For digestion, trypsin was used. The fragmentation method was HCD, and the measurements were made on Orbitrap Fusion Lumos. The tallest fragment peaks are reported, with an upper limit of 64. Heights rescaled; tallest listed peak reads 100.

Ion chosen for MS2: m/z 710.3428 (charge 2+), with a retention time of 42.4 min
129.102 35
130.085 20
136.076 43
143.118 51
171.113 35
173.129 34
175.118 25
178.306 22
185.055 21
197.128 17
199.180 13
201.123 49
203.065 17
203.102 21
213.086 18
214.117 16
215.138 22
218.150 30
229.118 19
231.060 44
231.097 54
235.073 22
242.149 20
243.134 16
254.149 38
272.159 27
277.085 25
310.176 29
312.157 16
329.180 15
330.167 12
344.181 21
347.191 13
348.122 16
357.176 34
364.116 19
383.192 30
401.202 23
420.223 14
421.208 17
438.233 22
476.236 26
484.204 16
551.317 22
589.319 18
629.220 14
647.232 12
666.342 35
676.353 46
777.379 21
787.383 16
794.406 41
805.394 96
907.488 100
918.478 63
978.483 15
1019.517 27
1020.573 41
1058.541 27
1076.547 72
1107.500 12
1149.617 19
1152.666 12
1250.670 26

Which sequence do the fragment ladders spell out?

From precursor m/z 710.3428 and charge 2+, the neutral mass comes to 1418.671 Da.

Reading the y ions from the C-terminus, with water plus a proton (19.018) as the start:
y2 218.150: +199.132 = a gap that may be A + K (this step gives no order)
y3 347.191: +129.041 = E
y4 476.236: +129.045 = E
y5 589.319: +113.083 = L/I
y6 676.353: +87.034 = S
y7 805.394: +129.041 = E
y8 918.478: +113.084 = L/I
y9 1019.517: +101.039 = T
y10 1076.547: +57.030 = G
Interval from the last y ion to the full peptide (MH+): 343.13 = a gap of unknown composition

From these steps alone: <343.13>GTLESLEE<199.132>. Mass does not tell L from I, so L stands for either.

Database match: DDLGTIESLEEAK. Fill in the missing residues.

The gap of 343.13 is DDL, calculated 343.138.
The gap of 199.132 is AK, calculated 199.132.
Its calculated mass is 1418.678 Da, and the precursor gives 1418.671.

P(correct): 0.99
What each peak is:
mz,ion
218.150,y2
347.191,y3
476.236,y4
589.319,y5
676.353,y6
805.394,y7
918.478,y8
1019.517,y9
1076.547,y10
231.060,b2
129.102,y1-H2O
130.085,y1-NH3
201.123,y2-NH3
329.180,y3-H2O
330.167,y3-NH3
787.383,y7-H2O
1058.541,y10-H2O
484.204,b5-H2O
203.065,a2
254.149,internal-LGT-H2O
272.159,internal-LGT
344.181,internal-TIE
401.202,internal-GTIE